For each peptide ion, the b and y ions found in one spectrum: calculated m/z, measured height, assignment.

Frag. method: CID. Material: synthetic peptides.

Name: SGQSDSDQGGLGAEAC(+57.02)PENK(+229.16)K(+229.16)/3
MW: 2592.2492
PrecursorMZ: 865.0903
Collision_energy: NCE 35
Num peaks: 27
376.276 73 y1
424.292 49 y3^2
475.178 49 b5
537.340 512 y5^2
617.355 268 y6^2
652.873 390 y7^2
677.237 97 b7
717.395 292 y8^2
752.913 219 y9^2
781.424 999 y10^2
805.296 146 b8
837.966 634 y11^2
847.577 268 y3
894.988 682 y13^2
959.017 292 y14^2
1016.530 268 y15^2
1032.423 122 b11
1060.046 219 y16^2
1073.672 49 y5
1089.444 49 b12
1109.498 97 b20^2
1117.560 146 y17^2
1160.481 73 b13
1161.076 292 y18^2
1289.524 49 b14
1360.561 24 b15
1520.592 49 b16

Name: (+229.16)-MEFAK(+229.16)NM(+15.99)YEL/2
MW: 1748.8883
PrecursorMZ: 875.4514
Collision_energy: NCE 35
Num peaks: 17
361.211 70 b1
490.253 210 b2
533.312 130 b5^2
590.333 190 b6^2
637.322 120 b3
663.851 190 b7^2
685.286 10 y5
708.359 90 b4
745.383 320 b8^2
809.904 999 b9^2
1042.544 70 y6
1065.617 80 b5
1113.581 60 y7
1179.660 30 b6
1260.650 130 y8
1326.695 30 b7
1389.692 70 y9

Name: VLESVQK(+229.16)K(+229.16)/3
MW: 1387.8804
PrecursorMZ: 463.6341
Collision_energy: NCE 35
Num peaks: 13
213.160 120 b2
342.202 70 b3
367.270 190 y2^2
376.276 350 y1
429.234 90 b4
431.300 979 y3^2
480.834 80 y4^2
507.313 290 b7^2
524.350 400 y5^2
528.303 140 b5
588.871 999 y6^2
645.413 40 y7^2
656.361 30 b6

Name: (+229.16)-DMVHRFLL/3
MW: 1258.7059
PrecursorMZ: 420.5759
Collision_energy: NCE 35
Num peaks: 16
132.102 50 y1
245.186 30 y2
343.211 410 y5^2
345.197 240 b1
356.686 90 b4^2
392.254 100 y3
392.745 80 y6^2
434.737 230 b5^2
458.265 160 y7^2
476.238 310 b2
508.271 450 b6^2
548.355 220 y4
564.813 999 b7^2
575.306 300 b3
685.414 290 y5
784.483 20 y6